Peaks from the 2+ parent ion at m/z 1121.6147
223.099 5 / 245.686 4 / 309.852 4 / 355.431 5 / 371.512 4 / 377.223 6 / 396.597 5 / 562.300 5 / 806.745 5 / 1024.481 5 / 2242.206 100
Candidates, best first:
#1 KTTAAIIRGDGTGPELVNAMVK (possible)
Fragment assignments:
m/z 377.22: y3
m/z 562.30: y5

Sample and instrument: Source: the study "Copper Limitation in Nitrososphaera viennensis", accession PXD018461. The origin of the sample is Nitrososphaera viennensis EN76. Recorded for this sample: strain: EN76; material: cells; treatment: copper limitation (TETA chelator); time: 13 days; extract: TRIzol protein extract. The sample was digested using trypsin. Source instrument: Q Exactive Plus. Charge deconvolution was applied to those fragments whose charge was readable.